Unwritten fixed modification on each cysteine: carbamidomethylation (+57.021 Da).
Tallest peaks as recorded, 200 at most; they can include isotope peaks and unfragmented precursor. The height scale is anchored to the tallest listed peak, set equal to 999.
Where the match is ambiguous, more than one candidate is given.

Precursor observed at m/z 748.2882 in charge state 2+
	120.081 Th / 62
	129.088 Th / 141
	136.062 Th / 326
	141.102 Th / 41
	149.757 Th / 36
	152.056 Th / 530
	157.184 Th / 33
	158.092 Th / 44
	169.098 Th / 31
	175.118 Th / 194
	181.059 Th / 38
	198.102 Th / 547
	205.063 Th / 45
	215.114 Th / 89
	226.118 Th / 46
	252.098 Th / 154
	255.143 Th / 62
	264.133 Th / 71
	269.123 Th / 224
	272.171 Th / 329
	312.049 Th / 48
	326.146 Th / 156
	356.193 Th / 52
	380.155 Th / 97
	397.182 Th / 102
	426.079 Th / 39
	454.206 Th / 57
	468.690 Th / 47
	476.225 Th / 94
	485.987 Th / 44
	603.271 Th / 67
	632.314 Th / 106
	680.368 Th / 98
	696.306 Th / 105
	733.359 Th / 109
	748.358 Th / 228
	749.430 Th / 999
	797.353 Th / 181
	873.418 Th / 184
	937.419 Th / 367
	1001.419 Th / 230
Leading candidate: GAS[+79.9663]QAGM[+15.9949]TGYGM[+15.9949]PR
Match confidence: 0.99
Next best: nothing close
PTMs: phosphorylation on S3, oxidation on M7 and oxidation on M12; Formula: C56H91N18O24PS2; Error: -0.9 ppm; Share of listed intensity explained: 33%; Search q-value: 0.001
Fragment matches: {"175.118": "y1", "272.171": "y2", "476.225": "y4", "696.306": "y6", "797.353": "y7", "1001.419": "y9", "158.092": "y1-NH3", "255.143": "y2-NH3", "632.314": "y6-CH4SO", "733.359": "y7-CH4SO", "937.419": "y9-CH4SO", "326.146": "b4-H3PO4", "397.182": "b5-H3PO4", "454.206": "b6-H3PO4"}

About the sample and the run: Sample source (organism): Homo sapiens. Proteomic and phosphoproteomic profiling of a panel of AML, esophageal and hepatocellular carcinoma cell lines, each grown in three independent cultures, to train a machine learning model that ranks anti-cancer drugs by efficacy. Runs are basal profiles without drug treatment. Experimental condition: material: cancer cell line. Proteolysis: trypsin. Acquisition was done on Q Exactive Plus.